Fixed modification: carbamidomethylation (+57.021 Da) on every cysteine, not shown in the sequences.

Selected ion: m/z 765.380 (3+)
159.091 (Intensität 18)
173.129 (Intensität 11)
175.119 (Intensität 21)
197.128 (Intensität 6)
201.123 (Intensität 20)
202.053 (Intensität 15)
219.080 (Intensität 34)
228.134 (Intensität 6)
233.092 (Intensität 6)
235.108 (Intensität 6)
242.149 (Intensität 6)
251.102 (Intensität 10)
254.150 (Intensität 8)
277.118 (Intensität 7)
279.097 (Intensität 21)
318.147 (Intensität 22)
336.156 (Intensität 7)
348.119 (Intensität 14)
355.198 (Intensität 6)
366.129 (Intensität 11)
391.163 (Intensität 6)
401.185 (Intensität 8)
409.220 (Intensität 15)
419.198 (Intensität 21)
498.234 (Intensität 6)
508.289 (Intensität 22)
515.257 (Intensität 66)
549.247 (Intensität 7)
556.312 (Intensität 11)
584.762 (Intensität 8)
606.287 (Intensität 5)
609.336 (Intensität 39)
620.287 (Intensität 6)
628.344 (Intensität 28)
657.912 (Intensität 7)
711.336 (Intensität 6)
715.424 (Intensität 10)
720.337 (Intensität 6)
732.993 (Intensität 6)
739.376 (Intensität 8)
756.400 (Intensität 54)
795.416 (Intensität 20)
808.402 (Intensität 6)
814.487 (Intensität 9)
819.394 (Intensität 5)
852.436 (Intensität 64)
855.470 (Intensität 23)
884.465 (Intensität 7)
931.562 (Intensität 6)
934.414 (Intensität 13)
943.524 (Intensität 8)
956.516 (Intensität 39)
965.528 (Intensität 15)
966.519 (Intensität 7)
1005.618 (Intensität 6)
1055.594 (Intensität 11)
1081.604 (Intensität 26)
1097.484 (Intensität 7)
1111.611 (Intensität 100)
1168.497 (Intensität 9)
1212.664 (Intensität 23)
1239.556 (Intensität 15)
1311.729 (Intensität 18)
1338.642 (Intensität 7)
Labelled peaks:
ion	m/z
y1	175.119
internal-AAV	242.149
b2	277.118
y4-NH3	401.185
y5-NH3	498.234
y5	515.257
b9++	549.247
b10++	584.762
b11++	620.287
y6	628.344
b13-H2O++	711.336
b13++	720.337
y7-NH3	739.376
y7	756.400
b7	819.394
y8	855.470
b8	934.414
y9	956.516
y10	1055.594
b9	1097.484
b11	1239.556
b12	1338.642
Ranking:
#1 FEEKDGIDYAAVTVQLPGGER | 0.99
PTMs: none
Formula: C101H156N26O35
Share of listed intensity explained: 34%
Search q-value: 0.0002
Neutral mass: 2293.118 Da
Order taken from the database: F1-E2, E3-I7, P17-E20

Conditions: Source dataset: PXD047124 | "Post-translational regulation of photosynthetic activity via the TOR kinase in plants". This sample is of Nicotiana benthamiana origin. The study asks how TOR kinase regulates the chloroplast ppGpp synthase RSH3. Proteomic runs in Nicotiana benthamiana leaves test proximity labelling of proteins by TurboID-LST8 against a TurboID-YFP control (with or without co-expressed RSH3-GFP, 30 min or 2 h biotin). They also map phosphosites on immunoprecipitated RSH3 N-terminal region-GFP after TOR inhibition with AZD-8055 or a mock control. Sample conditions: material: leaf; treatment: biotin labelling; time: 30 min; extract: streptavidin enrichment of biotinylated proteins. The protein sample was treated with trypsin for digestion. Spectra were acquired by HCD fragmentation; the instrument was Q Exactive.